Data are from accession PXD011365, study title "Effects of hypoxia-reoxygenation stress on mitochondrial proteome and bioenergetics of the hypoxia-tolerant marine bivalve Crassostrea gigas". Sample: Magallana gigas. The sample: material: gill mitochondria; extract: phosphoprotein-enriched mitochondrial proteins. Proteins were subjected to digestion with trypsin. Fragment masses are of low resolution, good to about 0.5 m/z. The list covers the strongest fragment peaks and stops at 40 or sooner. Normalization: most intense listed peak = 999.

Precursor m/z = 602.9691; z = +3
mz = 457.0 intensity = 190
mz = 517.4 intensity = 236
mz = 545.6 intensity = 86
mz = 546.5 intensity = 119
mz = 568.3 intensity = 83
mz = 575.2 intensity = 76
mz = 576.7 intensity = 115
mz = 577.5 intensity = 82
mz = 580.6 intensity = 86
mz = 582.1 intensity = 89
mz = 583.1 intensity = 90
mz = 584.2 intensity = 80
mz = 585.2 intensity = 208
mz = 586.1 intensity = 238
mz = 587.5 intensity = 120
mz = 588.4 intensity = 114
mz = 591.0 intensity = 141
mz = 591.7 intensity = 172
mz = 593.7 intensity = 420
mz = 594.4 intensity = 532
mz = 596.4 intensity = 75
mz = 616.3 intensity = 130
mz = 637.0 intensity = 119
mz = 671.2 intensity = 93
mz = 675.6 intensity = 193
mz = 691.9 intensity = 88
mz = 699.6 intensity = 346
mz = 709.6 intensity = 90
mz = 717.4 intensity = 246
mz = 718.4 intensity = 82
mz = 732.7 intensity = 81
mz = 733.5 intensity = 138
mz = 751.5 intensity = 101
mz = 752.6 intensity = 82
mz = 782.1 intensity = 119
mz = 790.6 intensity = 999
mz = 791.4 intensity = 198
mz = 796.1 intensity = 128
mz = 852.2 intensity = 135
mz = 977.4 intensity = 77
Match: NLDGDNKGYITVNDLR (90%)
Molecular formula: C76H123N23O28
Matched intensity: 32%
Cleavages seen: 6 of 15
Neutral mass: 1805.885 Da
Peak identities: 517.4 is y4 | 596.4 is b11^2+ | 616.3 is y5 | 637.0 is b12-H2O^2+ | 717.4 is y6 | 718.4 is y6 iso1 | 732.7 is y13^2+ | 751.5 is b14-H2O^2+ | 790.6 is y14^2+ | 977.4 is b9